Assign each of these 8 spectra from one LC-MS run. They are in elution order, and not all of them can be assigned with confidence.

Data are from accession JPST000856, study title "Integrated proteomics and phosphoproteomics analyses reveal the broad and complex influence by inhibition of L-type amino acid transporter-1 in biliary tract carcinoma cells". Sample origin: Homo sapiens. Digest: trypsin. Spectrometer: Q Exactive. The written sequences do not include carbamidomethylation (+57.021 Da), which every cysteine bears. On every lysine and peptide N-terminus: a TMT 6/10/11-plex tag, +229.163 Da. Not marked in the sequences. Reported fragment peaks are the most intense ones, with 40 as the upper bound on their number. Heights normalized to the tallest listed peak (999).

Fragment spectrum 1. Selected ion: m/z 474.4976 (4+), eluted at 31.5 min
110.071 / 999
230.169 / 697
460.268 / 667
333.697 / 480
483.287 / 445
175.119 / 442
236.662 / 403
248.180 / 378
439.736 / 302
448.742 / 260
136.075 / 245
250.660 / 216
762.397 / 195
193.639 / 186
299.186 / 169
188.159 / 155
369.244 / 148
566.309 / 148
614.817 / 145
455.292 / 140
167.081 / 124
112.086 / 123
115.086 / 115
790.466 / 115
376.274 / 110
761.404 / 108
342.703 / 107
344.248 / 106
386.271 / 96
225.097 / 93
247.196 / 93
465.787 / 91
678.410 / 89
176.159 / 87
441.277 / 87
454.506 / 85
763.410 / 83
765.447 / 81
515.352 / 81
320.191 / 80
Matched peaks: 175.119 is y1, 460.268 is y5++, 566.309 is y7++, 386.271 is b1, 193.639 is b1++, 250.660 is b2++, 299.186 is b3++, 515.352 is y2-NH3, 678.410 is y3-NH3, 765.447 is y4-NH3, 483.287 is b2-NH3, 333.697 is b4-H3PO4++, 439.736 is b6-H3PO4++, 225.097 is HS internal, 110.071 is Imm-H, 112.086 is Imm-R-NH3, 136.075 is Imm-Y, 230.169 is cleaved tag
Peptide: RNPS[Phospho]PDHSYKR, probability 99%
Mods: phosphorylation on S4
Intensity explained: 63%
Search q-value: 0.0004
Protein's organism: Homo sapiens

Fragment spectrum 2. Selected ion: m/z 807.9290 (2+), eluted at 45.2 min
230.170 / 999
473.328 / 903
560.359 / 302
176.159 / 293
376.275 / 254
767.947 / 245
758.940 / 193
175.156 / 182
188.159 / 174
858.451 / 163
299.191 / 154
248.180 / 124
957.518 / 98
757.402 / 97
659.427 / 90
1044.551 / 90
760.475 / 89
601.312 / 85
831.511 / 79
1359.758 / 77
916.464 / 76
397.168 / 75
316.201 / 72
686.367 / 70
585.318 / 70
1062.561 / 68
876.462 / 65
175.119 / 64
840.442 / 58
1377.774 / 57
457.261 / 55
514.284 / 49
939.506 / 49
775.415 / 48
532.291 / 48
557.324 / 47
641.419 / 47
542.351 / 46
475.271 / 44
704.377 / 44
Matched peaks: 376.275 is y1, 473.328 is y2, 560.359 is y3, 659.427 is y4, 760.475 is y5, 831.511 is y6, 397.168 is b1, 542.351 is y3-H2O, 641.419 is y4-H2O, 457.261 is b3-H3PO4, 514.284 is b4-H3PO4, 585.318 is b5-H3PO4, 686.367 is b6-H3PO4, 757.402 is b7-H3PO4, 858.451 is b8-H3PO4, 957.518 is b9-H3PO4, 1044.551 is b10-H3PO4, 758.940 is p-H3PO4++, 230.170 is cleaved tag
Peptide: S[Phospho]GTGATATVSPK, probability 55% or SGTGATATVS[Phospho]PK, probability 20% or SGTGATAT[Phospho]VSPK, probability 15% or SGTGAT[Phospho]ATVSPK, probability 5%
Same sequence; the site is what is uncertain.
Protein's organism: Homo sapiens

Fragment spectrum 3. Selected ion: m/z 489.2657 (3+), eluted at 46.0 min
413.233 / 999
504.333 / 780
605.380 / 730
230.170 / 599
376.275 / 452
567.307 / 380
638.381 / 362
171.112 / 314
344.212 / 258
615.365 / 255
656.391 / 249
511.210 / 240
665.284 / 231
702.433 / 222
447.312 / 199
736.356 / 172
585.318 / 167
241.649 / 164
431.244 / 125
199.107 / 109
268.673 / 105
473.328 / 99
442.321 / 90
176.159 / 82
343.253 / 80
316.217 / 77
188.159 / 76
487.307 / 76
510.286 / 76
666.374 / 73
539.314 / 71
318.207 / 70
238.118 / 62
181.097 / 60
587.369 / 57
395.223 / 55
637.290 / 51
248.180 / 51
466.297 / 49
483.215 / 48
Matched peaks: 376.275 is y1, 447.312 is y2, 504.333 is y3, 605.380 is y4, 702.433 is y5, 344.212 is b1, 511.210 is b2, 665.284 is b4, 487.307 is y3-NH3, 587.369 is y4-H2O, 413.233 is b2-H3PO4, 510.286 is b3-H3PO4, 567.307 is b4-H3PO4, 666.374 is b5-H3PO4, 316.217 is a1, 483.215 is a2, 637.290 is a4, 171.112 is PT-CO internal, 181.097 is PT-H2O internal, 199.107 is PT internal, 230.170 is cleaved tag
Peptide: NS[Phospho]PGVPTGAK, probability 99%
Mods: phosphorylation on S2
Intensity explained: 72%
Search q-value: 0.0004
Protein's organism: Homo sapiens

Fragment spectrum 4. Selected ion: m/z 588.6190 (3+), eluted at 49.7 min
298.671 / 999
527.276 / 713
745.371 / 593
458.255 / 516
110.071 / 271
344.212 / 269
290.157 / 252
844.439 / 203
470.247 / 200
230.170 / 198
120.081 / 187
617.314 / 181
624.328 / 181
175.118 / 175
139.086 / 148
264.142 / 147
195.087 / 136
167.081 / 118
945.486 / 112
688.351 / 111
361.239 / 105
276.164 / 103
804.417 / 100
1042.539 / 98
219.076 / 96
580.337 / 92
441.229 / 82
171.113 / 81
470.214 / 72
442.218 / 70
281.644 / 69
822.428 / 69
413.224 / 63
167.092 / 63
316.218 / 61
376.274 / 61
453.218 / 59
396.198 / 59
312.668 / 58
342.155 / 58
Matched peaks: 175.118 is y1, 276.164 is y2, 413.224 is y3, 470.247 is y4, 617.314 is y5, 688.351 is y6, 745.371 is y7, 844.439 is y8, 945.486 is y9, 1042.539 is y10, 344.212 is b1, 458.255 is b2, 396.198 is y3-NH3, 453.218 is y4-NH3, 441.229 is b2-NH3, 527.276 is b3-H3PO4, 624.328 is b4-H3PO4, 822.428 is b6-H3PO4, 316.218 is a1, 167.092 is GH-CO internal, 195.087 is GH internal, 342.155 is FGH internal, 110.071 is Imm-H, 120.081 is Imm-F, 230.170 is cleaved tag
Peptide: NNS[Phospho]PPTVGAFGHTR, probability 99%
Mods: phosphorylation on S3
Intensity explained: 66%
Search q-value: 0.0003
Protein's organism: Homo sapiens

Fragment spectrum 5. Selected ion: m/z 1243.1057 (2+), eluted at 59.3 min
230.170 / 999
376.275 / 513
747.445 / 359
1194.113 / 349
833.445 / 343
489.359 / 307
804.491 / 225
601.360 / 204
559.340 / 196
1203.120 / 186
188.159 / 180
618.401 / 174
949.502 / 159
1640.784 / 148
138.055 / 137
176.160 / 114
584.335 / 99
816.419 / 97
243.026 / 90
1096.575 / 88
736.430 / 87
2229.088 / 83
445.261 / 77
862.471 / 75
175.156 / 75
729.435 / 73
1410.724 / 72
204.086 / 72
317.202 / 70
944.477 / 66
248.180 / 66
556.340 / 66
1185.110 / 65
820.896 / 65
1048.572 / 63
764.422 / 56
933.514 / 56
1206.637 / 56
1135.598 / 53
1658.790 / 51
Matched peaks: 376.275 is y1, 489.359 is y2, 618.401 is y3, 747.445 is y4, 862.471 is y5, 949.502 is y6, 1048.572 is y7, 1135.598 is y8, 1206.637 is y9, 317.202 is b1, 445.261 is b2, 601.360 is b3, 764.422 is b4, 729.435 is y4-H2O, 584.335 is b3-NH3, 833.445 is b5-H3PO4, 1640.784 is b14-H3PO4, 820.896 is b14-H3PO4++, 736.430 is a4, 1194.113 is p-H3PO4++, 230.170 is cleaved tag
Peptide: SQRYS[Phospho]GAYGASVSDEELK, probability 99%
Mods: phosphorylation on S5
Intensity explained: 69%
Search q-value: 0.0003
Protein's organism: Homo sapiens

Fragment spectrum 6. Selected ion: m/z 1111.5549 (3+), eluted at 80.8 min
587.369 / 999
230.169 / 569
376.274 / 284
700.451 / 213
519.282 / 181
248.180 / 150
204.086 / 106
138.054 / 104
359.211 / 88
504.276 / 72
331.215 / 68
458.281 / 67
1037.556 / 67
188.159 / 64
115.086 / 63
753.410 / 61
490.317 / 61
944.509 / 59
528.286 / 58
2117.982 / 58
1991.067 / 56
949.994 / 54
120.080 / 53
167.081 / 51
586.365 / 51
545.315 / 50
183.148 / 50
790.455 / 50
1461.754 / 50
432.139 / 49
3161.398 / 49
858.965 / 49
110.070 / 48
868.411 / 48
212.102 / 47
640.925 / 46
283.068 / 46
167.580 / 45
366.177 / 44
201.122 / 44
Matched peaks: 376.274 is y1, 490.317 is y2, 587.369 is y3, 700.451 is y4, 944.509 is y6, 359.211 is b1, 458.281 is b2, 545.315 is b3, 868.411 is b5, 528.286 is b8-H3PO4++, 331.215 is a1, 201.122 is LS internal, 212.102 is PN internal, 230.169 is cleaved tag
Peptide: EVSS[Phospho]RPSTPGLSVVSGISATS[Phospho]EDIPNK, probability 15% or EVSS[Phospho]RPSTPGLSVVSGIS[Phospho]ATSEDIPNK, probability 15% or EVSS[Phospho]RPSTPGLSVVS[Phospho]GISATSEDIPNK, probability 10% or EVSS[Phospho]RPSTPGLS[Phospho]VVSGISATSEDIPNK, probability 10%
Same sequence; the site is what is uncertain.

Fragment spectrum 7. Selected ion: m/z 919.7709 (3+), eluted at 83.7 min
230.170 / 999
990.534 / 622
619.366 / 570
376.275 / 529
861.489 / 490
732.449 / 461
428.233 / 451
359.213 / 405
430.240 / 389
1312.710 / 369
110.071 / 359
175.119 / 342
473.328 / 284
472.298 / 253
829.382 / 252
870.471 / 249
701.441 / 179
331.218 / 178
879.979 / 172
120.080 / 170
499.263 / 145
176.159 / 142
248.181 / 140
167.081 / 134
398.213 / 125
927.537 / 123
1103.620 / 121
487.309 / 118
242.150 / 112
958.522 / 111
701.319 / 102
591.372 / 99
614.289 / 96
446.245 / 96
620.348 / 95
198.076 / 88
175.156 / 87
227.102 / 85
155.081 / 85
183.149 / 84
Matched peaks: 175.119 is y1, 430.240 is y4, 359.213 is b1, 472.298 is b2, 619.366 is b3, 732.449 is b4, 861.489 is b5, 990.534 is b6, 1103.620 is b7, 499.263 is y5-H3PO4, 614.289 is y6-H3PO4, 701.319 is y7-H3PO4, 829.382 is y9-H3PO4, 331.218 is a1, 591.372 is a3, 242.150 is IQ internal, 120.080 is Imm-F, 230.170 is cleaved tag
Peptide: ELFIEEIQAGSQGQAGASDS[Phospho]PSAR, probability 99%
Mods: phosphorylation on S20
Intensity explained: 59%
Protein's organism: Homo sapiens

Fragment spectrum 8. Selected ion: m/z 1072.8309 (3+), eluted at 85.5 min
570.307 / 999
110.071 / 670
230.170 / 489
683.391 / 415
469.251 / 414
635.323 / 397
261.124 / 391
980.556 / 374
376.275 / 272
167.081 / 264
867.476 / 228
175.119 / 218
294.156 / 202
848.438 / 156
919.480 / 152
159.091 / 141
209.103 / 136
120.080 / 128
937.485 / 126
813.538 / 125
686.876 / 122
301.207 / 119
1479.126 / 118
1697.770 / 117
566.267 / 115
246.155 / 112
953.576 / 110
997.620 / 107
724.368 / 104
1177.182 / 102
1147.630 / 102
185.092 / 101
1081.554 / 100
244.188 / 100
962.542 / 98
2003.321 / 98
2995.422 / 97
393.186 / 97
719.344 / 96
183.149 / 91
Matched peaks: 175.119 is y1, 246.155 is y2, 301.207 is b1, 570.307 is b4, 683.391 is b5, 867.476 is b7, 980.556 is b8, 469.251 is y5-H3PO4, 724.368 is y8-H3PO4, 937.485 is y11-H3PO4, 962.542 is b8-H2O, 167.081 is PS-H2O internal, 185.092 is PS internal, 209.103 is HA internal, 110.071 is Imm-H, 159.091 is Imm-W, 230.170 is cleaved tag
Peptide: AGPDLPSLPS[Phospho]HALEDEGWAAAAPSPGS[Phospho]AR, probability 75% or AGPDLPSLPSHALEDEGWAAAAPS[Phospho]PGS[Phospho]AR, probability 10%
Same sequence; the site is what is uncertain.
Protein's organism: Homo sapiens